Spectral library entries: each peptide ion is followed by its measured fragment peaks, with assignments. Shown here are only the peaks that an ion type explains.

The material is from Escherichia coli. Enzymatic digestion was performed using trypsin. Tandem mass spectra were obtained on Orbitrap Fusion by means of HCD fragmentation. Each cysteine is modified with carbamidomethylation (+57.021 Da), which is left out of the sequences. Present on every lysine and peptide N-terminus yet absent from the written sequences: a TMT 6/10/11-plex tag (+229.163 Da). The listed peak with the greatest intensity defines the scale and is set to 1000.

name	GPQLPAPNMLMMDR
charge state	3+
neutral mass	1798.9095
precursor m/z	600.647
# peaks
141.102	146 (internal-PA-CO)
169.097	115 (internal-PA)
175.119	433 (y1)
212.103	422 (internal-PN)
343.143	188 (internal-PNM)
421.186	106 (y3)
552.227	267 (y4)
625.393	1000 (b4)
665.311	202 (y5)
793.483	254 (b6)
796.351	150 (y6)
797.353	153 (y6 isotope)
910.394	151 (y7)
1007.446	295 (y8)
Confidence: confident

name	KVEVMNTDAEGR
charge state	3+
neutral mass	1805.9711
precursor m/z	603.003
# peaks
175.119	268 (y1)
215.113	150 (y2-NH3)
232.140	798 (y2)
432.219	815 (y4)
523.333	287 (b5++)
580.355	294 (b6++)
688.391	799 (b8++)
688.892	1000 (b8++ isotope)
762.336	229 (y7)
893.375	182 (y8)
992.444	156 (y9)
Confidence: confident

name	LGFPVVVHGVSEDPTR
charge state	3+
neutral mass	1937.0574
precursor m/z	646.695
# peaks
110.071	456 (imm. H)
120.080	117 (imm. F)
175.118	167 (y1)
195.087	145 (internal-HG)
373.219	1000 (y3)
499.237	225 (y9++)
568.347	178 (b9++)
704.319	192 (y6)
743.470	757 (b5)
814.543	108 (a6)
842.538	603 (b6)
860.409	673 (y8)
941.607	316 (b7)
997.467	328 (y9)
1096.535	122 (y10)
Confidence: confident

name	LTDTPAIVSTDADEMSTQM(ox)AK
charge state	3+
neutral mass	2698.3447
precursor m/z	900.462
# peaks
169.097	58 (internal-PA)
217.082	59 (internal-TD)
245.076	79 (internal-DE)
282.181	66 (internal-PAI)
343.260	99 (b1)
376.281	408 (y1)
447.319	467 (y2)
530.355	229 (y3-CH4SO)
559.335	378 (b3)
594.354	192 (y3)
642.373	64 (b4-H2O)
658.414	134 (y4-CH4SO)
660.382	430 (b4)
722.412	97 (y4)
759.462	160 (y5-CH4SO)
800.477	109 (a6)
823.460	86 (y5)
828.472	1000 (b6)
846.493	286 (y6-CH4SO)
910.489	142 (y6)
913.561	145 (a7)
941.555	672 (b7)
977.534	88 (y7-CH4SO)
1040.623	396 (b8)
1041.534	67 (y7)
1127.652	75 (b9)
1221.603	70 (y9-CH4SO)
Confidence: confident

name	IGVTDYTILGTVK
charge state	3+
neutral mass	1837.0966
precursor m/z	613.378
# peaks
136.076	310 (imm. Y)
308.208	117 (y4-H2O++)
343.261	76 (b1)
364.750	53 (y5-H2O++)
376.282	710 (y1)
400.282	74 (b2)
471.356	38 (a3)
475.351	309 (y2)
499.351	242 (b3)
576.398	269 (y3)
600.398	187 (b4)
615.409	329 (y4-H2O)
633.420	1000 (y4)
715.425	903 (b5)
728.493	205 (y5-H2O)
746.504	347 (y5)
850.493	55 (a6)
859.587	39 (y6)
878.488	387 (b6)
951.541	88 (a7)
961.525	765 (b7-H2O)
979.535	731 (b7)
1064.625	43 (a8)
1074.609	72 (b8-H2O)
1092.620	190 (b8)
Confidence: confident